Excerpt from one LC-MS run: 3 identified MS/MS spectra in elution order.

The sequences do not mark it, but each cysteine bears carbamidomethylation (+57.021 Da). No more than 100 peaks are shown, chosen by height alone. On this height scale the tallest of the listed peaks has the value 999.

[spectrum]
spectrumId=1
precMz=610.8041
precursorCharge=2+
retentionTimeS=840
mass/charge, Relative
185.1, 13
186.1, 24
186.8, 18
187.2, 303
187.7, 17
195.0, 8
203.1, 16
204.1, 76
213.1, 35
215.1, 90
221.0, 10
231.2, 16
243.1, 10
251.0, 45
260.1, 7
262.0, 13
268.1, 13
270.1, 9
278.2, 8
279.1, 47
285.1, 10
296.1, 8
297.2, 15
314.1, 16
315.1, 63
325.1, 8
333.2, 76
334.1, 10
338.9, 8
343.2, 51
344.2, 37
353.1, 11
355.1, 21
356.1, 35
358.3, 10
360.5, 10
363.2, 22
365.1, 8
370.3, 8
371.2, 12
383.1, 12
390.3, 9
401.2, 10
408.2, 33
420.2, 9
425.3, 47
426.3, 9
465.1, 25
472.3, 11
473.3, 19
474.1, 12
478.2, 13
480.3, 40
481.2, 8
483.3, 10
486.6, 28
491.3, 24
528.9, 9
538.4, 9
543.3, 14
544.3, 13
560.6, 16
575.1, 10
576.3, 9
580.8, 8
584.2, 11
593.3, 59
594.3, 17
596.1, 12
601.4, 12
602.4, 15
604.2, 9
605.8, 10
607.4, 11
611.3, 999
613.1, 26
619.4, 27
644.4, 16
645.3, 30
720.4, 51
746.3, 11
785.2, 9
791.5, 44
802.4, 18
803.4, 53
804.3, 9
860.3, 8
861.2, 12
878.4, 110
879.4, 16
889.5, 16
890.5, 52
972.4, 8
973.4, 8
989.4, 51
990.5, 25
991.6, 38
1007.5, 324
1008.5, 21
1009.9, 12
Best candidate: ETTSGTTAEPVK
Confidence: fairly high
Annotation: 343.2 is y3+; 472.3 is y4+; 543.3 is y5+; 644.4 is y6+; 802.4 is y8+; 889.5 is y9+; 231.2 is b2+; 878.4 is b9+; 213.1 is b2-H2O+; 401.2 is b4-H2O+; 860.3 is b9-H2O+; 203.1 is a2+; 879.4 is b9+ M+1

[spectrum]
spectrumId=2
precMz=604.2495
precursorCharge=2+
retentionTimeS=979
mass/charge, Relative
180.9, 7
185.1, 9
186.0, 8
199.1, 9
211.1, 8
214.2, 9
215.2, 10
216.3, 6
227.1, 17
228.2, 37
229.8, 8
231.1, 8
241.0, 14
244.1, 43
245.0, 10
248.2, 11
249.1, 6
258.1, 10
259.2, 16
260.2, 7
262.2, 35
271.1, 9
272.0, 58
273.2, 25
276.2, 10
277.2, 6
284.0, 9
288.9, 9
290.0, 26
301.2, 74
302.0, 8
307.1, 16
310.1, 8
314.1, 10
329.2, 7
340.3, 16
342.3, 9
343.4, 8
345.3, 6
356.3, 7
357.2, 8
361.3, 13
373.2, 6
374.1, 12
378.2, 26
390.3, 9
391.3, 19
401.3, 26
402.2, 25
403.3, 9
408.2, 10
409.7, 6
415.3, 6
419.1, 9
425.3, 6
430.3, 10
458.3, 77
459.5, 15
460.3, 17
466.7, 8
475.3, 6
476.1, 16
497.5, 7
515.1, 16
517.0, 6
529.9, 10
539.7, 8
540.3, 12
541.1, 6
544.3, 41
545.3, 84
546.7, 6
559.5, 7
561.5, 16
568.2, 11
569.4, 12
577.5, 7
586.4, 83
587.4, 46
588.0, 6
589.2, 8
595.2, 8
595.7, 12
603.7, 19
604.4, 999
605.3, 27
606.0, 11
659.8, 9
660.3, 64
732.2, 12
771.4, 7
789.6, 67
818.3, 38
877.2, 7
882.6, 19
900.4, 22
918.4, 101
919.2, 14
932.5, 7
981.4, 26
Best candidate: ECEEDSPVSR
Confidence: high
Annotation: 262.2 is y2+; 361.3 is y3+; 458.3 is y4+; 545.3 is y5+; 660.3 is y6+; 789.6 is y7+; 918.4 is y8+; 290.0 is b2+; 419.1 is b3+; 771.4 is y7-H2O+; 900.4 is y8-H2O+; 272.0 is b2-H2O+; 732.2 is b6-H2O+; 595.2 is precursor-H2O++

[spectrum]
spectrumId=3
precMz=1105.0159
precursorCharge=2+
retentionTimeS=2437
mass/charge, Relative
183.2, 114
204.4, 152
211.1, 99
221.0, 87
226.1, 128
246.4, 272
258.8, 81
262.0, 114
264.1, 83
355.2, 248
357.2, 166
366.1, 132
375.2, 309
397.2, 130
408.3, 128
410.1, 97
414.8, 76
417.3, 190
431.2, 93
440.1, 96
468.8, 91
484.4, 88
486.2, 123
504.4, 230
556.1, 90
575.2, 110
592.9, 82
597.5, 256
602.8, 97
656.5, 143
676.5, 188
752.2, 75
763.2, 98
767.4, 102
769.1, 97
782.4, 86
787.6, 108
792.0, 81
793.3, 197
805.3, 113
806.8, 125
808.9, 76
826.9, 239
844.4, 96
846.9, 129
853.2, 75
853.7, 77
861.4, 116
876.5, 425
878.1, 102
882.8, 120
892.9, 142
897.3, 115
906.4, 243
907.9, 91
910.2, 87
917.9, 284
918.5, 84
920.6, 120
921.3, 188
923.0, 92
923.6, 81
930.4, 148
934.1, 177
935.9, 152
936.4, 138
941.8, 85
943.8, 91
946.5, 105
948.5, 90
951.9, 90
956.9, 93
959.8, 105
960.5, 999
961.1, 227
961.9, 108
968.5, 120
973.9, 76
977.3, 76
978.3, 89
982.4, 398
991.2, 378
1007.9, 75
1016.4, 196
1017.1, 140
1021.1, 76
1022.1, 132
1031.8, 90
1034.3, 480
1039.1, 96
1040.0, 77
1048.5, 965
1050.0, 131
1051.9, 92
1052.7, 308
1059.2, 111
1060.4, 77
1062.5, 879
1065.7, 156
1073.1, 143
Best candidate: LPQEEGDHQIADAETAEEVK
Confidence: high
Annotation: 246.4 is y2+; 375.2 is y3+; 504.4 is y4+; 575.2 is y5+; 676.5 is y6+; 805.3 is y7+; 876.5 is y8+; 1062.5 is y10+; 1048.5 is y19++; 211.1 is b2+; 597.5 is b5+; 906.4 is b8+; 1034.3 is b9+; 853.7 is b16++; 982.4 is b18++; 752.2 is b7-NH3+; 1016.4 is b9-H2O+; 183.2 is a2+; 991.2 is y18-H2O++ or y9+

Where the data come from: In terms of species, the sample is from Mus musculus. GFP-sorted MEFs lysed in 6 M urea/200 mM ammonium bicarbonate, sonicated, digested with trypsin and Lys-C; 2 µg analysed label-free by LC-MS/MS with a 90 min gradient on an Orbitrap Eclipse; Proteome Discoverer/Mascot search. Experimental condition: material: oncogene-expressing (E1A, HRas G12V) mouse embryonic fibroblasts; genotype: control shRNA (Renilla); medium: DMEM with 10% FBS. Protease: trypsin. Mass spectrometer: Orbitrap Eclipse. Fragmentation method: HCD. Fragment m/z values are accurate only to about 0.5.